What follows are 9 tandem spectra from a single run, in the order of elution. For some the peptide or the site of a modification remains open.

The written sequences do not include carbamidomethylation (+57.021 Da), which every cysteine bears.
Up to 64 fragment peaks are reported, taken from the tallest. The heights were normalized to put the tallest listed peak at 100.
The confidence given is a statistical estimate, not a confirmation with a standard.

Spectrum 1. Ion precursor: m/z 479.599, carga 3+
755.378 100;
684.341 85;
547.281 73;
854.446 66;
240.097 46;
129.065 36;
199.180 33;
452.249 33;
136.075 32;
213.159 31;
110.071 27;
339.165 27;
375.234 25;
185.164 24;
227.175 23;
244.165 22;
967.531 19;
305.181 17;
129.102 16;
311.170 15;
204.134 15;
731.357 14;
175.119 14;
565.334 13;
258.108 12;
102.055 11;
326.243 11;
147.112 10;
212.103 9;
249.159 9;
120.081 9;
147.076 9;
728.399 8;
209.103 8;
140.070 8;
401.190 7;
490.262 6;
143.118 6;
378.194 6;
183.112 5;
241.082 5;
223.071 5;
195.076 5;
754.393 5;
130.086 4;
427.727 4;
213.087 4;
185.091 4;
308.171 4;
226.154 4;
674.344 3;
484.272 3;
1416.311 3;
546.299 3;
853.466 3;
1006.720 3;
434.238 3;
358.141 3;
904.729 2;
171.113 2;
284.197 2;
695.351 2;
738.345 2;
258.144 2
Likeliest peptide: unknown

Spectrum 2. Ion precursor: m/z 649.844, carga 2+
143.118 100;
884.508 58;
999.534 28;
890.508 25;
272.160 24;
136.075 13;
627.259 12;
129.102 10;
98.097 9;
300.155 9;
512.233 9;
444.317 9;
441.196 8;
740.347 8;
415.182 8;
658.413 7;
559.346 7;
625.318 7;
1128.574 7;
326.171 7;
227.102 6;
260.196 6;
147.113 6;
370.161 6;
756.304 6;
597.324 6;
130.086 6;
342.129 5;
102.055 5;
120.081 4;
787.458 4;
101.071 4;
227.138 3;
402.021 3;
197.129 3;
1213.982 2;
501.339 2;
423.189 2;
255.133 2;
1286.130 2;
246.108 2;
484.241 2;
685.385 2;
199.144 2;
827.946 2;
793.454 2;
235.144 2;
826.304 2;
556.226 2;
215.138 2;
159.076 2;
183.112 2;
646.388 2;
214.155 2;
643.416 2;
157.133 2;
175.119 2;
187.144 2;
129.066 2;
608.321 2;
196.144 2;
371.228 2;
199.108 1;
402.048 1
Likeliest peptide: TGSYPFLTAVSR
ID confidence: uncertain, 55%
Lower-ranked matches: none of these (uncertain, 45%)
Peak assignments:
120.081 → F immonium
136.075 → Y immonium
159.076 → b2
175.119 → y1
246.108 → b3
646.388 → y6
793.454 → y7
890.508 → y8

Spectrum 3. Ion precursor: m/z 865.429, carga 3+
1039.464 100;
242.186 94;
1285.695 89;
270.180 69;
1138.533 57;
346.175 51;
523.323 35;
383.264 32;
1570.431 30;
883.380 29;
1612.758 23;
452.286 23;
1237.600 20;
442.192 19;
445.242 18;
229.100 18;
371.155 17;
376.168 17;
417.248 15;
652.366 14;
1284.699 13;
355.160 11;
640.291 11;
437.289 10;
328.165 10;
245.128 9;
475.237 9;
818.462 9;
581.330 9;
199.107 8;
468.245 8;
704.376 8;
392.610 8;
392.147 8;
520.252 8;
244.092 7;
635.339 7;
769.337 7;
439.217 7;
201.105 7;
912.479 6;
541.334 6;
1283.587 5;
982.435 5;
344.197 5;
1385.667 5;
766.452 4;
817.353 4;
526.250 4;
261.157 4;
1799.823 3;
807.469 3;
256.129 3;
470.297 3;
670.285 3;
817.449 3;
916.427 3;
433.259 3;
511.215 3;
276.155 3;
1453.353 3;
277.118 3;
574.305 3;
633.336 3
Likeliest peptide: no reliable match
Several fragments fit a peptide of similar m/z: TPFVPEQILAIQMNK/2 at m/z 864.97, with b2 199.107, y2 261.157, b3 346.175, b4 445.242, y4 520.252, y5 633.336, y6 704.376, b8 912.479, y11 1284.699

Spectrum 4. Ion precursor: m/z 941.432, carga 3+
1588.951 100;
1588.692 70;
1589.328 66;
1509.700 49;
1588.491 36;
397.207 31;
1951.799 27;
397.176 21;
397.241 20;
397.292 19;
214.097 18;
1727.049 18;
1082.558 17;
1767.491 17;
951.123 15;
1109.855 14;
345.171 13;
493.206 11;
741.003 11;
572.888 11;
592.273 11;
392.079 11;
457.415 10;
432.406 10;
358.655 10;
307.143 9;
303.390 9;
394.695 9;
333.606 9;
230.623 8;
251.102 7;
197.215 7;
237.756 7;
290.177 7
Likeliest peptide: unassigned

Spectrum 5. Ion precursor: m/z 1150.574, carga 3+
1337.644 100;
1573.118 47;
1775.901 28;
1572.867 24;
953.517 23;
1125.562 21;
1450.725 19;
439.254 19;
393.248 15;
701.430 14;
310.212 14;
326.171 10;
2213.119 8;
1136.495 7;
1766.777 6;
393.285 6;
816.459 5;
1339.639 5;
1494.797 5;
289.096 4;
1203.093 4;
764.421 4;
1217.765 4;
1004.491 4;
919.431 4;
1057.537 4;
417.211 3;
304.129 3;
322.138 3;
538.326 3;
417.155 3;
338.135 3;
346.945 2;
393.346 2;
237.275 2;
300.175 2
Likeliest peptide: unassigned

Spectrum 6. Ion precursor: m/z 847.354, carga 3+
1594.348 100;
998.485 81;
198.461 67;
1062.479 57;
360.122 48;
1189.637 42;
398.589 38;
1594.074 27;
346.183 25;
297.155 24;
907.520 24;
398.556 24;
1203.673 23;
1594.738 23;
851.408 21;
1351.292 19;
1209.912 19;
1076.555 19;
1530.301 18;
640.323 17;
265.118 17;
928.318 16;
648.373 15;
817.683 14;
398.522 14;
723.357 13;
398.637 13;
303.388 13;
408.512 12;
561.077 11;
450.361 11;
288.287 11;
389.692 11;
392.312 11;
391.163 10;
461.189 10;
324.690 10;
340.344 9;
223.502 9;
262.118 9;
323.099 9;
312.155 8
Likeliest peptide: not identified

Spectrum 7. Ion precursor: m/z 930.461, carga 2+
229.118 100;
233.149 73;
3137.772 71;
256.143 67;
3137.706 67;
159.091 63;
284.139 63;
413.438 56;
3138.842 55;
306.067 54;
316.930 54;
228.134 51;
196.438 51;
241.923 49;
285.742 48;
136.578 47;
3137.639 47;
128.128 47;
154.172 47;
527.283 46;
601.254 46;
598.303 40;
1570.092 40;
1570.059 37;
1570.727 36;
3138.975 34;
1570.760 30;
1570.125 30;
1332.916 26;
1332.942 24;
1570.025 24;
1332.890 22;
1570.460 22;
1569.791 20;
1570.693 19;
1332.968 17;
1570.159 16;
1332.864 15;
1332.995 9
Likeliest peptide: EVVQAFLNENPWAETL
ID confidence: uncertain, 60%
Lower-ranked matches: none of these (uncertain, 40%)
Peak assignments:
159.091 → W immonium
229.118 → b2
233.149 → y2
527.283 → b5

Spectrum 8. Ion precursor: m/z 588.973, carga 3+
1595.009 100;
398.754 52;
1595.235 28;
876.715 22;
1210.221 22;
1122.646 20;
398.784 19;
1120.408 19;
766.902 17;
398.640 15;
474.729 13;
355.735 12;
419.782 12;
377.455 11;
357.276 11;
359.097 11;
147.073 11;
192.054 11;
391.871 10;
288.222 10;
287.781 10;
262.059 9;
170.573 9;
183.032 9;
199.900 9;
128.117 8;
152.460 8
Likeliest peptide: unassigned

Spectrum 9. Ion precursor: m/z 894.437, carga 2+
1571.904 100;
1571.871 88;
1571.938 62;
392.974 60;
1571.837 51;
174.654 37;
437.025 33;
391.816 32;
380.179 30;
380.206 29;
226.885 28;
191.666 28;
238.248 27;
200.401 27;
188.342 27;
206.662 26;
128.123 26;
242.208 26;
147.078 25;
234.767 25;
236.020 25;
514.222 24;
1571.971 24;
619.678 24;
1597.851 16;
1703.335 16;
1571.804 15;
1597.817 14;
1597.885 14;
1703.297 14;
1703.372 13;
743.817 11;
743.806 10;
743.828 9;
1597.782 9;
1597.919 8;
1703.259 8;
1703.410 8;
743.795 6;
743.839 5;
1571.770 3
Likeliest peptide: unassigned

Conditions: The sample analysed here came from Schistosoma mansoni. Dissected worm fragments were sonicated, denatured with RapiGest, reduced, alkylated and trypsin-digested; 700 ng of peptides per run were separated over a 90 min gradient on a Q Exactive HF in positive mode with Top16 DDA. Conditions of this sample: material: esophageal fragment of adult worm; time: adult, 45 days after mouse infection. The peptides result from digestion with trypsin. Analysis was carried out on Q Exactive HF.